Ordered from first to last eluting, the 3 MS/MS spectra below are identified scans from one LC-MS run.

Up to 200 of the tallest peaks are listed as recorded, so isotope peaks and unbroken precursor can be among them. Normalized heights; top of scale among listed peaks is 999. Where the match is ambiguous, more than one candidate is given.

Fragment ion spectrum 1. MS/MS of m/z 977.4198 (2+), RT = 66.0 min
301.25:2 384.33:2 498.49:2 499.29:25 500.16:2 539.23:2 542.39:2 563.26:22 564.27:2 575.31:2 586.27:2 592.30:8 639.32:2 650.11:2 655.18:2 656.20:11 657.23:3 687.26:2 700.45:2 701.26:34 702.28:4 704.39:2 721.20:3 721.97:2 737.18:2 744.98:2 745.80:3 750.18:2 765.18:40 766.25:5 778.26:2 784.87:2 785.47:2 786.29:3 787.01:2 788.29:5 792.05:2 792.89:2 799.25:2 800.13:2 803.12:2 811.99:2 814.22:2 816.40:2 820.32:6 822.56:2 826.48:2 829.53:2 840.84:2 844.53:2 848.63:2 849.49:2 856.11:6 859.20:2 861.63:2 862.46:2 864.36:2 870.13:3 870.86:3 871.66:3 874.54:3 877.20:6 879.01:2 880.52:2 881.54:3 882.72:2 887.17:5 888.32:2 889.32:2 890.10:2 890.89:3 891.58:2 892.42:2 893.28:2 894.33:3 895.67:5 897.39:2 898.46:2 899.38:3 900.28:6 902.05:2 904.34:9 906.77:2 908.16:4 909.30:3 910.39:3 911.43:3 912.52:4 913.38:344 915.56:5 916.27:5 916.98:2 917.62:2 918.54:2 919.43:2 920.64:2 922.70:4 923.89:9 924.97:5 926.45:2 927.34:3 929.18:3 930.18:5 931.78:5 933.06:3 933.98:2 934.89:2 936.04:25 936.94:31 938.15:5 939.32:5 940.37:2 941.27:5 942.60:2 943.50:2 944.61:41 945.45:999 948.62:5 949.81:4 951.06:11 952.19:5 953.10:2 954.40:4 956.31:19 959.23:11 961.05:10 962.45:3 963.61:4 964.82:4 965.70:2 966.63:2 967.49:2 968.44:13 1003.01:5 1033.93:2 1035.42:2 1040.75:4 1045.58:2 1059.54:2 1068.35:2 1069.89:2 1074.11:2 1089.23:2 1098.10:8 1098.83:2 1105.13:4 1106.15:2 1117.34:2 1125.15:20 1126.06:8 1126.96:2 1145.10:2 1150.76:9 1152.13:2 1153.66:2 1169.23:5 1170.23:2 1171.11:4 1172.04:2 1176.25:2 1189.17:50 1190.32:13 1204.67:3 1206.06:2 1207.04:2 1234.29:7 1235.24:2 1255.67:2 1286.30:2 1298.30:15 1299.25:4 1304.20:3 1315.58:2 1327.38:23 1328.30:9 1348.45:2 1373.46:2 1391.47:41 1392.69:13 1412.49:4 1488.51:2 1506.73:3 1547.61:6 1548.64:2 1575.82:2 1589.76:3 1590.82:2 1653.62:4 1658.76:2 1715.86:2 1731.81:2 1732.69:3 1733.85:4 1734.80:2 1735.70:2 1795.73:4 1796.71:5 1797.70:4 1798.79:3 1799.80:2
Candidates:
- (tmt)-AM(ox)DSDWFAENYM(ox)GR - very likely, 90%
Mods: a TMT 6/10/11-plex tag on the N-terminus, oxidation on M2 and oxidation on M12; Calculated monoisotopic mass: 1952.8236 Da; Error: +0.7 ppm
Peak labels:
- b3, 563.26
- b3 13C, 564.27
- b5, 765.18
- b5 13C, 766.25
- y9, 1189.17
- y9 13C, 1190.32
- y11, 1391.47

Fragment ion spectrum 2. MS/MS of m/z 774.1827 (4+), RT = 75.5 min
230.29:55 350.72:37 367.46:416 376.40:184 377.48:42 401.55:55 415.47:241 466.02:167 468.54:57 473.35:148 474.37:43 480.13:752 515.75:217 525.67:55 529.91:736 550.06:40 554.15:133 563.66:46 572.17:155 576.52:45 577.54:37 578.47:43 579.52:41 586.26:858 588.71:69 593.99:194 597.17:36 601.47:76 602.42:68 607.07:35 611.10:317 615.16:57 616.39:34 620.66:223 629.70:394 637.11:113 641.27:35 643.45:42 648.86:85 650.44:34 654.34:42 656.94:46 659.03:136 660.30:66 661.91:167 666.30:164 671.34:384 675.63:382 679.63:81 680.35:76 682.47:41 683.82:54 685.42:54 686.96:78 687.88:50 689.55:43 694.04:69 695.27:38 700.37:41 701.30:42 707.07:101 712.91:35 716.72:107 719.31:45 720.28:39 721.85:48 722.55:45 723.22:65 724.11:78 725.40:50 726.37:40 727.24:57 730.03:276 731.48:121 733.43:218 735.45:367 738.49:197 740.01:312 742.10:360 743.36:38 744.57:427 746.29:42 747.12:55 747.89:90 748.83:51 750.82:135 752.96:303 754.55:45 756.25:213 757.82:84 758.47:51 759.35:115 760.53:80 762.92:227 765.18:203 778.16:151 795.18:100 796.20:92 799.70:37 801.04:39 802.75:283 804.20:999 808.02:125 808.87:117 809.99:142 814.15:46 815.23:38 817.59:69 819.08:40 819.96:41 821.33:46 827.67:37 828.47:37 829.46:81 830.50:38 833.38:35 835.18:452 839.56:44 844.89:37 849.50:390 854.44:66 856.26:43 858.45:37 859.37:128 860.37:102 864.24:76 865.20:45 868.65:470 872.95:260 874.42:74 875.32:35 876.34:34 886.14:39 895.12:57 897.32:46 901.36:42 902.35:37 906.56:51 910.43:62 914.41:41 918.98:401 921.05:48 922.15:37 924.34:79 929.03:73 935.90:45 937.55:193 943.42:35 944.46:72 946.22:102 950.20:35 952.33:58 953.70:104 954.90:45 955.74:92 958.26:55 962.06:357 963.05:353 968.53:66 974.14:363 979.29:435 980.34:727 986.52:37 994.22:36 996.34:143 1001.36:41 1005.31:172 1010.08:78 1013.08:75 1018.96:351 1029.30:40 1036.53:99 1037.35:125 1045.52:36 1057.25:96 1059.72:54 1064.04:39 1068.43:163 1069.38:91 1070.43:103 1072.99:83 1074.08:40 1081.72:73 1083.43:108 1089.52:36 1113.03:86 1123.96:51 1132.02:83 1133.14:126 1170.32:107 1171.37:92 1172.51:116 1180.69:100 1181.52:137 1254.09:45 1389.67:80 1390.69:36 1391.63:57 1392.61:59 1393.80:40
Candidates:
- (tmt)-K(tmt)LEEVLSTEGAEENGNSDK(tmt)K(tmt) - near certain, 99%
Mods: a TMT 6/10/11-plex tag on the N-terminus, a TMT 6/10/11-plex tag on K1, a TMT 6/10/11-plex tag on K19 and a TMT 6/10/11-plex tag on K20; Calculated monoisotopic mass: 3092.7013 Da; Error: +0.1 ppm
Peak labels:
- y2++, 367.46
- y1, 376.40
- y1 13C, 377.48
- b3++, 415.47
- b4++, 480.13
- b6++, 586.26
- y7++, 611.10
- b7++, 629.70
- y8++, 675.63
- y2, 733.43
- y9++, 740.01
- b9++, 744.57
- y11++, 804.20
- b3, 829.46
- b3 13C, 830.50
- y12++, 868.65
- b12++, 872.95
- y13++, 918.98
- b13++, 937.55
- y15++, 1018.96
- y16++, 1068.43
- y17++, 1133.14
- b18++, 1181.52

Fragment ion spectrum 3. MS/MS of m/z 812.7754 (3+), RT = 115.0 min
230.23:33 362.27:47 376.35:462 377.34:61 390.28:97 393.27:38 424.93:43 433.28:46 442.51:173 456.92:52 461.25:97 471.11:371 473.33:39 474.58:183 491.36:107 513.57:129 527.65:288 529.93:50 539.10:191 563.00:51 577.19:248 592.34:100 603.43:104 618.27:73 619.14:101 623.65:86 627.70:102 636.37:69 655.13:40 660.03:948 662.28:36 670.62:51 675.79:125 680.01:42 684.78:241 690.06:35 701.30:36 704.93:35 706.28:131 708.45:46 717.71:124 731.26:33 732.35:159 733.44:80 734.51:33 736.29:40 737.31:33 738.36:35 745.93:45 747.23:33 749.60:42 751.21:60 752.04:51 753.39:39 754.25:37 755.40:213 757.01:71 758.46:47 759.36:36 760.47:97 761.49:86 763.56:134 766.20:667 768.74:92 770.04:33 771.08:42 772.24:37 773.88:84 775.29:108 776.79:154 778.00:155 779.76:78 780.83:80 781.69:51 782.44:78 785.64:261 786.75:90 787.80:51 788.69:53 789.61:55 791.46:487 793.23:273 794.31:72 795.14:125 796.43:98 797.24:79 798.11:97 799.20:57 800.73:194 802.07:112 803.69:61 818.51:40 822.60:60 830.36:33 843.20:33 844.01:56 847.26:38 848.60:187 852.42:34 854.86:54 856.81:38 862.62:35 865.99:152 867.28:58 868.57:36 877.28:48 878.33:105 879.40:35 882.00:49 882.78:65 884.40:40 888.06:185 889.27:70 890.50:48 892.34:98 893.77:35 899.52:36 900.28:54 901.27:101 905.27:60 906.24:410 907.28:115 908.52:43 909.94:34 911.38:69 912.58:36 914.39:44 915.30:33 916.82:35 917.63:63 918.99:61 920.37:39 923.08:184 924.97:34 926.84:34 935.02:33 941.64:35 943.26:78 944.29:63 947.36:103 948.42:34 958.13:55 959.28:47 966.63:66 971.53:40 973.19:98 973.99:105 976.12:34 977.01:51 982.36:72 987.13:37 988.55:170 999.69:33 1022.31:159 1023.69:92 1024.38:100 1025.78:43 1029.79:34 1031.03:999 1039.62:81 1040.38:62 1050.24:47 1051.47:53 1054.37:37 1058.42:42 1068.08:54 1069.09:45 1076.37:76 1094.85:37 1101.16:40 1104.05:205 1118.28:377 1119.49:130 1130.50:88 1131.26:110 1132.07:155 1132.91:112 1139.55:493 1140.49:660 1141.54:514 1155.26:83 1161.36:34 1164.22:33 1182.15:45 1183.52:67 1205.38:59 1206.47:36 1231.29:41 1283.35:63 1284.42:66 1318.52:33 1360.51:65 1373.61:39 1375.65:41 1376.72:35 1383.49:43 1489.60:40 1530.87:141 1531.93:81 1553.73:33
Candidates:
- (tmt)-C(cam)AMNSLPDIEEVK(tmt)DK(tmt) - near certain, 99%
Mods: a TMT 6/10/11-plex tag on the N-terminus, carbamidomethylation on C1, a TMT 6/10/11-plex tag on K13 and a TMT 6/10/11-plex tag on K15; Calculated monoisotopic mass: 2435.3009 Da; Error: +1.4 ppm
Peak labels:
- y1, 376.35
- y1 13C, 377.34
- b1, 390.28
- b2, 461.25
- y2, 491.36
- b3, 592.34
- y6++, 603.43
- y7++, 660.03
- b4, 706.28
- y8++, 717.71
- y9++, 766.20
- b5-H2O, 775.29
- b5, 793.23
- b5 13C, 794.31
- b12++, 795.14
- y3, 848.60
- y11++, 865.99
- a6, 878.33
- b6, 906.24
- b6 13C, 907.28
- y12++, 923.08
- y4, 947.36
- y4 13C, 948.42
- y13++, 988.55
- y14++, 1024.38
- b14++, 1031.03
- b8, 1118.28
- b10, 1360.51
- b11, 1489.60
- y9, 1530.87
- y9 13C, 1531.93

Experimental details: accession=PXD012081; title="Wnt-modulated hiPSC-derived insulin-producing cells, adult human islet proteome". The sample under study is from Homo sapiens. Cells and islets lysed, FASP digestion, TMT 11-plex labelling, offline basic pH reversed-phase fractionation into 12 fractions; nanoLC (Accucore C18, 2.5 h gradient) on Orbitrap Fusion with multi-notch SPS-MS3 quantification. Recorded for this sample: run type: fraction series; material: hiPSC-derived pancreatic endocrine cells and adult pancreatic islets (mixed in TMT pool); extract: basic pH reversed-phase peptide fraction. Protein cleavage by trypsin. Note that the data were acquired on Orbitrap Fusion with CID fragmentation. The fragment scans are low resolution (about ±0.5 m/z).